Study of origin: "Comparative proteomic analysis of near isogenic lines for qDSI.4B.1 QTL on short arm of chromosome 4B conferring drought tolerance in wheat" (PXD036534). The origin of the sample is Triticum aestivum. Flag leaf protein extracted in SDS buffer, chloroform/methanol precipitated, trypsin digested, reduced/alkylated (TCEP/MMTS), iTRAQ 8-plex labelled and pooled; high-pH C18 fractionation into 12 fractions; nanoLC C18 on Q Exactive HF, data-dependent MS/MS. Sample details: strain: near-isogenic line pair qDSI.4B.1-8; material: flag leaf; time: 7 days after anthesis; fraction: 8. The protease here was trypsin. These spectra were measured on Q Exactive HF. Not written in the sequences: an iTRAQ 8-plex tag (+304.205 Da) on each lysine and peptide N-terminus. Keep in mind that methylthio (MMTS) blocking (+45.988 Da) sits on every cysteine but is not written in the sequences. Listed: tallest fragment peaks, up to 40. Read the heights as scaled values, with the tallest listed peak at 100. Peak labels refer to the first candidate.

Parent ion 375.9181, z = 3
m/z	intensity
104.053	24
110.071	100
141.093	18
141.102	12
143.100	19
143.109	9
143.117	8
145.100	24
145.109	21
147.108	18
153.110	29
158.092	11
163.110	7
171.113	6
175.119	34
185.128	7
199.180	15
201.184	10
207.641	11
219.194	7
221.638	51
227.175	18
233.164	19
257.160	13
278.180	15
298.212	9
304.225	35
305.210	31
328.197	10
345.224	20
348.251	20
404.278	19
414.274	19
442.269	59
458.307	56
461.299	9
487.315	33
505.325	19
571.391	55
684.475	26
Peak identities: 175.119 (y1); 345.224 (y3); 458.307 (y4); 571.391 (y5); 684.475 (y6); 442.269 (b1); 221.638 (b1++); 278.180 (b2++); 158.092 (y1-NH3); 257.160 (y2-NH3); 328.197 (y3-NH3); 414.274 (a1); 143.117 (int. AV-CO); 171.113 (int. AV); 185.128 (int. LA); 199.180 (int. LL-CO); 227.175 (int. LL); 298.212 (int. LLA); 110.071 (immonium H); 305.210 (whole tag)
Interpretation: HLLLAVR
ID confidence: confident, 99%
PTMs: only the fixed ones; Mass error: -1.1 ppm; Explained intensity: 61%; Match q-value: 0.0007; Precursor neutral mass: 1124.732 Da